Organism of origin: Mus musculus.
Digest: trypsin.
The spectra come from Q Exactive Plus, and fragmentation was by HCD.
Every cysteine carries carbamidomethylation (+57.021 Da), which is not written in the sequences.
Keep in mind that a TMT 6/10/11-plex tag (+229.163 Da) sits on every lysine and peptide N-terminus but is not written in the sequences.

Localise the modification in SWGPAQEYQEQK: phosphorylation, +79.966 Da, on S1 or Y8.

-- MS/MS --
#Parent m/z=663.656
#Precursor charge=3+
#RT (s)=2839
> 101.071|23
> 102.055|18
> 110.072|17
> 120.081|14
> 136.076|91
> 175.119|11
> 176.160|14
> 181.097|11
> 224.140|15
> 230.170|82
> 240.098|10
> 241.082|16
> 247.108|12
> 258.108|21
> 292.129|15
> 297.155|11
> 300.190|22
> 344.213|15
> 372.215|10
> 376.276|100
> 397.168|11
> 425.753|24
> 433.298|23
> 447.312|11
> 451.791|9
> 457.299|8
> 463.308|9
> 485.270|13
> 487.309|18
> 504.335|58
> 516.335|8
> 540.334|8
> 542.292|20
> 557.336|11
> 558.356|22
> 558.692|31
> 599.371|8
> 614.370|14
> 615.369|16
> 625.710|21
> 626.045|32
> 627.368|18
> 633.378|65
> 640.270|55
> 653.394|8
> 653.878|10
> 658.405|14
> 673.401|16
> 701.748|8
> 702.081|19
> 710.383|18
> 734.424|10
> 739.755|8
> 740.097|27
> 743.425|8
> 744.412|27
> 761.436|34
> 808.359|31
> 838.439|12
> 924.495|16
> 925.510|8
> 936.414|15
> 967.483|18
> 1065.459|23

S[+79.9663]WGPAQEYQEQK, with S1 as the site. b3 at 640.270, b5 at 808.359 and b7 at 1065.459 will fit S1 but will not fit Y8.

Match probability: 99%
What each peak is:
- imm. Q, 101.071
- imm. E, 102.055
- imm. Y, 136.076
- tag ion, 230.170
- int(QE-H2O), 240.098
- int(QE), 258.108
- int(YQ), 292.129
- int(PAQ), 297.155
- y4-H2O^2, 372.215
- y1, 376.276
- b1, 397.168
- b2-H3PO4, 485.270
- y2-NH3, 487.309
- y2, 504.335
- b3-H3PO4, 542.292
- y3-H2O, 615.369
- y3, 633.378
- b3, 640.270
- b5-H3PO4, 710.383
- y4-H2O, 743.425
- y4-NH3, 744.412
- y4, 761.436
- b5, 808.359
- b6-H3PO4, 838.439
- y5, 924.495
- b6, 936.414
- b7-H3PO4, 967.483
- b7, 1065.459